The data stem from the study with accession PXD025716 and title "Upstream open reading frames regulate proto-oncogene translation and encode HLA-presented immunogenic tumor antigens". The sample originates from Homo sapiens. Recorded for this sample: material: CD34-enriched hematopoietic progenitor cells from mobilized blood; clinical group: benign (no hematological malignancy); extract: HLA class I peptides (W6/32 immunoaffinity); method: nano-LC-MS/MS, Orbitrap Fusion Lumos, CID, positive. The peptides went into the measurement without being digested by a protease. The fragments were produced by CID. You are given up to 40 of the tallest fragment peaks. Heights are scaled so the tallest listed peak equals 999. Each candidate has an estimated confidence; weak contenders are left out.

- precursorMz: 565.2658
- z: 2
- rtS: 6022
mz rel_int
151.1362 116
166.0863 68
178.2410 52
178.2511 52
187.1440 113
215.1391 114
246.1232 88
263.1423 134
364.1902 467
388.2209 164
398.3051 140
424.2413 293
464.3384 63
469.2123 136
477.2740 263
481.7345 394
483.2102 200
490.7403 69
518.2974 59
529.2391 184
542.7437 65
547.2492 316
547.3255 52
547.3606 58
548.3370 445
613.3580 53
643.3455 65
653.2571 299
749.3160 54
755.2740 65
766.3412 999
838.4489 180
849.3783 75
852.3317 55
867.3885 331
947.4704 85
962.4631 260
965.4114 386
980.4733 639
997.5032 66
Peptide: NFEDFLTIM
Conf.: near certain, 99%
Modifications: none
Chemical formula: C52H76N10O16S
Theoretical neutral mass: 1128.5161 Da
Explained intensity: 49%
Bond coverage: 4 of 8
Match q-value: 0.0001
From protein: Calcineurin B homologous protein 3 (TESC, Q96BS2)
Species: Homo sapiens
Residues the ladder does not order: N1-F5
Peak identities:
ion	m/z
int. LT-CO	187.1440
int. LT	215.1391
y2	263.1423
y3	364.1902
y4	477.2740
b5	653.2571
b6-NH3	749.3160
b6	766.3412
b7-H2O	849.3783
b7	867.3885
b8-H2O	962.4631
b8	980.4733